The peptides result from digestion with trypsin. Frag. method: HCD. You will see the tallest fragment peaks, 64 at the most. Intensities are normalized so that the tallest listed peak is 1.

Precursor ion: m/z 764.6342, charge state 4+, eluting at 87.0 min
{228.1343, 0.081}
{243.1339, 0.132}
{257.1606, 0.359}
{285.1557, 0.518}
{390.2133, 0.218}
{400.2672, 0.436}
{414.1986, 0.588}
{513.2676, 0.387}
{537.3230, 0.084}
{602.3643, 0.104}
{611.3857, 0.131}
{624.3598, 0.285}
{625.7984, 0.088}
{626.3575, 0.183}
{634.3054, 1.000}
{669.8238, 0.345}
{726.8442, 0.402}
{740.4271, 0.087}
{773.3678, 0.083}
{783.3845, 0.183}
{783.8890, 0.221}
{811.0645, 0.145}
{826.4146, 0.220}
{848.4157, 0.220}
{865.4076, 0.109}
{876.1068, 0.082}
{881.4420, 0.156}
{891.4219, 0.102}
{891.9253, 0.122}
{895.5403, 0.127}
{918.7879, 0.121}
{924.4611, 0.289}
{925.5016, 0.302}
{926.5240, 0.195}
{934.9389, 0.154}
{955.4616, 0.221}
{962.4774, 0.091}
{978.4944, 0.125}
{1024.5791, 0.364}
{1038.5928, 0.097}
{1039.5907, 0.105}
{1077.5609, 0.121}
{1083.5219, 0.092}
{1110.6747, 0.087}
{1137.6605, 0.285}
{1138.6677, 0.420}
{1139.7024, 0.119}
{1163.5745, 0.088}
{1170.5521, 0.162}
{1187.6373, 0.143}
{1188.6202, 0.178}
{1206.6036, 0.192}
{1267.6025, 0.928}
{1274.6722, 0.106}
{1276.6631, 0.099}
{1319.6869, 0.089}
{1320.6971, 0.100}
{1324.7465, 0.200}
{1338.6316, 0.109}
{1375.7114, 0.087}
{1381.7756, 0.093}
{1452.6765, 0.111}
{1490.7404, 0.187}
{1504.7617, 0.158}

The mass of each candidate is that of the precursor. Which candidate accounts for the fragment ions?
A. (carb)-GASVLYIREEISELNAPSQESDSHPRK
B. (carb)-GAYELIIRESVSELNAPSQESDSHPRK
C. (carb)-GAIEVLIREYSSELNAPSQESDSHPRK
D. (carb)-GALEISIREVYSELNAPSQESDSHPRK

It is C, (carb)-GAIEVLIREYSSELNAPSQESDSHPRK.

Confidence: 0.99
Fragment ions:
mz,ion
400.2672,y(3)+
537.3230,y(4)+
624.3598,y(5)+
826.4146,y(7)+
955.4616,y(8)+
1083.5219,y(9)+
1170.5521,y(10)+
1267.6025,y(11)+
634.3054,y(11)++
1338.6316,y(12)+
669.8238,y(12)++
1452.6765,y(13)+
726.8442,y(13)++
783.3845,y(14)++
891.4219,y(16)++
934.9389,y(17)++
848.4157,y(22)+++
881.4420,y(23)+++
924.4611,y(24)+++
285.1557,b(3)+
414.1986,b(4)+
513.2676,b(5)+
626.3575,b(6)+
895.5403,b(8)+
1024.5791,b(9)+
1187.6373,b(10)+
1274.6722,b(11)+
1490.7404,b(13)+
625.7984,y(11)-NH3++
978.4944,b(18)-NH3++
257.1606,a(3)+
228.1343,int. LN
243.1339,int. IE
783.8890,y(14)++ M+1
891.9253,y(16)++ M+1